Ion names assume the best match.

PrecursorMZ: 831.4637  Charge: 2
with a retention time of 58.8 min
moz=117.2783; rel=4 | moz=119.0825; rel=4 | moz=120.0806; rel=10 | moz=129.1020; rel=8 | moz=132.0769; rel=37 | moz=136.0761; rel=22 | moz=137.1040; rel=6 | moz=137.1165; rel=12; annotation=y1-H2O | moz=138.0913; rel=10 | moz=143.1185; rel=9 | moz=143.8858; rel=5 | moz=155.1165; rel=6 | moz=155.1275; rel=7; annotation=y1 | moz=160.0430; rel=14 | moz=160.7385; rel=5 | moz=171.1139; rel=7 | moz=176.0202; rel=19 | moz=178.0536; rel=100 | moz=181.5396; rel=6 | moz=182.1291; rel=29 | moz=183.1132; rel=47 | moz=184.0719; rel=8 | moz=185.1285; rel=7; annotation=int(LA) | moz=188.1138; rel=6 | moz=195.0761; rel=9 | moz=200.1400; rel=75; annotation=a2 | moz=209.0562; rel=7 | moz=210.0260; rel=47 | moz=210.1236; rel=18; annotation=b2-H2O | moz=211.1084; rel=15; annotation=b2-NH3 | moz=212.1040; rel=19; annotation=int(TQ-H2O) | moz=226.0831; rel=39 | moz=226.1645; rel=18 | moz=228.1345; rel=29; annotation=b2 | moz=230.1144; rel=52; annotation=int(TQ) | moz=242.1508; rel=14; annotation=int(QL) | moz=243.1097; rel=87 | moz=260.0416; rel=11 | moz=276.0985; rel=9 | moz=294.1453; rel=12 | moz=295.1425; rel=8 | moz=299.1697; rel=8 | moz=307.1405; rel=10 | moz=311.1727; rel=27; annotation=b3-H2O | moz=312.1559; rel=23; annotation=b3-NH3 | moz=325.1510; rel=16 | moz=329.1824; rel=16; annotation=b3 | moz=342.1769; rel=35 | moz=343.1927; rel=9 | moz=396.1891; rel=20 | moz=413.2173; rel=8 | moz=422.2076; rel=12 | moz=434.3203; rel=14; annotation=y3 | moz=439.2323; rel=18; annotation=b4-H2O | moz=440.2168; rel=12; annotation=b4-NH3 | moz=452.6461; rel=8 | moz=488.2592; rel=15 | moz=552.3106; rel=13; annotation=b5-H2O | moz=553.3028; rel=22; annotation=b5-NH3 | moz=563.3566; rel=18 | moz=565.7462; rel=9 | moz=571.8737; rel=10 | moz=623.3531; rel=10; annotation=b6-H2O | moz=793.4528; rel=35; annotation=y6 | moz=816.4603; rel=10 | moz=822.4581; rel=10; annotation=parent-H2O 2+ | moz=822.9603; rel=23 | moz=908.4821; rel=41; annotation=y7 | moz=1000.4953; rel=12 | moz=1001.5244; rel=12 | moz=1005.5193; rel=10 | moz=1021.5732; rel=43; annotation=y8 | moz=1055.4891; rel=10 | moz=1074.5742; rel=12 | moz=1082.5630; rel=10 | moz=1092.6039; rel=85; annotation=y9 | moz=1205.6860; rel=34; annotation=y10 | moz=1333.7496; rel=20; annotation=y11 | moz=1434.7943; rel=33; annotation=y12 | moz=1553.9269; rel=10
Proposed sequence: QVTQLAIDTEER[Label:13C(6)15N(4)]LK[Label:13C(6)15N(2)] [confident, 99%]
PTMs: a heavy SILAC label on R12 and a heavy SILAC label on K14; Molecular formula: C58[13C]12H122N14[15N]6O25; Precursor error: +0.8 ppm; Intensity explained: 44%; Bonds covered: 9 of 13; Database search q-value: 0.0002; Species: Homo sapiens

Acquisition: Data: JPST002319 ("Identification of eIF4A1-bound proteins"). organism=Homo sapiens. The study identifies proteins bound to the translation initiation factor eIF4A1 in HEK293 cells. Lysates from unlabelled naive cells and heavy-labelled cells expressing SBP-tagged eIF4A1 were subjected to streptavidin pulldown and pooled for a single SILAC LC-MS/MS analysis. Sample conditions: strain: HEK293; material: cells; extract: streptavidin pulldown; silac mix: light naive cells vs heavy SBP-tagged eIF4A1-expressing cells. Protease for the digest: trypsin. Source instrument: Q Exactive.